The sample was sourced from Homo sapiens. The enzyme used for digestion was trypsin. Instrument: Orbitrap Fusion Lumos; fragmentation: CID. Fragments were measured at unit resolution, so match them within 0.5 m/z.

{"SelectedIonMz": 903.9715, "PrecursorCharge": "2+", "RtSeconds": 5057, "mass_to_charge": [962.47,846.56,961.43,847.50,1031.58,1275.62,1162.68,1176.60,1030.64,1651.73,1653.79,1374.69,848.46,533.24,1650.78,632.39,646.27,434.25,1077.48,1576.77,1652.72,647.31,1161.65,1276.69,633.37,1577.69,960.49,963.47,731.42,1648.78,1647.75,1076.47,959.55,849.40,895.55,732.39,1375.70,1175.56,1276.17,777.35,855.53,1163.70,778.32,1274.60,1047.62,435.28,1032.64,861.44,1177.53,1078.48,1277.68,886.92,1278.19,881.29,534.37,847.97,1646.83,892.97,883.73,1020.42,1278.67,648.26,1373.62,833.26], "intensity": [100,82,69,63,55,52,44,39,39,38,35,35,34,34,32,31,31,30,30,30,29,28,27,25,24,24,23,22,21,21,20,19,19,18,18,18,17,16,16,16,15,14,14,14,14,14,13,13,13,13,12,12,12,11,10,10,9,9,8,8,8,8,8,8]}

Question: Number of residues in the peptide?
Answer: It has 14 residues.

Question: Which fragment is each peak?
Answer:
b1	434.25
b2	533.24
b2 M+1	534.37
b3	632.39
y6	646.27
b4	731.42
y7	777.35
b5	846.56
b6	959.55
y9	961.43
b7	1030.64
y10	1076.47
b8	1161.65
y11	1175.56
y12	1274.60
y13	1373.62

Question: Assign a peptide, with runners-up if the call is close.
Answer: {"[TMTpro]-EVVVDLAMPMADGR": 0.99}